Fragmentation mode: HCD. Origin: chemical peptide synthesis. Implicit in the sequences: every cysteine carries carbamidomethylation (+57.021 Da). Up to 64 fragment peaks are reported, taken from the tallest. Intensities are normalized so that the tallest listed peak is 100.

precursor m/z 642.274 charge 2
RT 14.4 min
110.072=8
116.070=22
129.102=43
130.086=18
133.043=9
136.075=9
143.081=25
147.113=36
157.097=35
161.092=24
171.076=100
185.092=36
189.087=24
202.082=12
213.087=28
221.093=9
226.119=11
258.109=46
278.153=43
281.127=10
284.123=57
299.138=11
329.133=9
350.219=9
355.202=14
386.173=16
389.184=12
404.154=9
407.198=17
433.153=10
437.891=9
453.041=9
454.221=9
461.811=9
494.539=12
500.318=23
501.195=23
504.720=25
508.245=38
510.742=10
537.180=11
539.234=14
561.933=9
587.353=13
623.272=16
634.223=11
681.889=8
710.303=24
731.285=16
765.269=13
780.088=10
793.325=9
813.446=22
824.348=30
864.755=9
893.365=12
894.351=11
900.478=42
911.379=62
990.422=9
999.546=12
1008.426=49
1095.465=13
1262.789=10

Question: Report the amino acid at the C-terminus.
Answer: Lysine, written K.

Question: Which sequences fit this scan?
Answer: STSPSNSDTEMK (prob. 0.99)

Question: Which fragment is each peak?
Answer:
* 129.102 = y1-H2O
* 130.086 = y1-NH3
* 147.113 = y1
* 157.097 = int. SP-CO
* 161.092 = a2
* 171.076 = b2-H2O
* 185.092 = int. SP
* 189.087 = b2
* 202.082 = int. SN
* 258.109 = b3-H2O
* 278.153 = y2
* 281.127 = int. PSN-H2O
* 299.138 = int. PSN
* 389.184 = y3-H2O
* 407.198 = y3
* 501.195 = int. PSNSD
* 504.720 = y9++
* 508.245 = y4
* 539.234 = y10-H2O++
* 623.272 = y5
* 710.303 = y6
* 824.348 = y7
* 893.365 = y8-H2O
* 894.351 = y8-NH3
* 911.379 = y8
* 990.422 = y9-H2O
* 1008.426 = y9
* 1095.465 = y10

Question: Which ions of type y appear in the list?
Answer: y1, y2, y3, y4, y5, y6, y7, y8, y9 and y10.

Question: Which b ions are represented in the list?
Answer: b2.

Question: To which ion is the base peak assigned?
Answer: m/z 171.076 is assigned as b2-H2O, that is, the first 2 residues (ST), charge 1+ after loss of water.

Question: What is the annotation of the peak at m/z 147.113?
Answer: That peak, m/z 147.113, is y1: the last residue (K), charge 1+.